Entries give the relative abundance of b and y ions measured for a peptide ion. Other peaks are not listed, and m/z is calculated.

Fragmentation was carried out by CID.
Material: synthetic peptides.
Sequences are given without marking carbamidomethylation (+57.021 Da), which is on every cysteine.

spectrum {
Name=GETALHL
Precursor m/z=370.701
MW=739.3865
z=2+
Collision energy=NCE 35
[132.102,3](y1) [187.071,38](b2) [269.161,9](y2) [277.668,4](y5(2+))
[288.119,12](b3) [305.153,2](b6(2+)) [342.190,3](y6(2+)) [359.156,7](b4)
[382.245,13](y3) [453.282,19](y4) [472.240,5](b5) [554.330,100](y5)
[609.299,13](b6)
}

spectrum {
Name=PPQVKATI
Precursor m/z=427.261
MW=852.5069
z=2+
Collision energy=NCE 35
[132.102,2](y1) [195.113,4](b2) [233.150,10](y2) [304.187,3](y3)
[311.190,2](b6(2+)) [323.171,5](b3) [330.208,2](y6(2+)) [361.713,30](b7(2+))
[378.734,100](y7(2+)) [432.282,2](y4) [531.350,7](y5) [550.335,17](b5)
[621.372,9](b6) [659.409,6](y6) [722.420,5](b7) [756.461,19](y7)
}

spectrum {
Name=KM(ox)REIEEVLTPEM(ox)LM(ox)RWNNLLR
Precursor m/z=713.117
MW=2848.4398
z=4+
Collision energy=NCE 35
[337.686,8](b5(2+)) [402.208,6](b6(2+)) [460.241,2](y10(3+)) [466.729,8](b7(2+))
[486.280,4](y7(2+)) [503.255,2](y11(3+)) [515.330,6](y4) [516.263,25](b8(2+))
[535.606,21](y12(3+)) [559.798,4](y8(2+)) [569.289,15](y13(3+)) [572.805,23](b9(2+))
[577.960,4](b14(3+)) [606.983,4](y14(3+)) [616.340,4](y9(2+)) [623.329,35](b10(2+))
[629.373,6](y5) [640.006,4](y15(3+)) [671.855,8](b11(2+)) [674.365,8](b5)
[679.006,8](b16(3+)) [683.020,10](y16(3+)) [689.858,15](y10(2+)) [736.377,4](b12(2+))
[741.032,2](b17(3+)) [754.379,6](y11(2+)) [763.729,4](y18(3+)) [779.046,2](b18(3+))
[803.408,100](b6) [806.743,4](y19(3+)) [815.452,2](y6) [817.061,8](b19(3+))
[853.429,62](y13(2+)) [854.755,21](b20(3+)) [858.777,4](y20(3+)) [866.436,2](b14(2+))
[892.450,4](b21(3+)) [907.789,21](y21(3+)) [909.971,54](y14(2+)) [932.451,6](b7)
[939.954,4](b15(2+)) [959.505,12](y15(2+)) [1024.027,6](y16(2+)) [1031.519,6](b8)
[1088.548,2](y17(2+)) [1144.603,4](b9)
}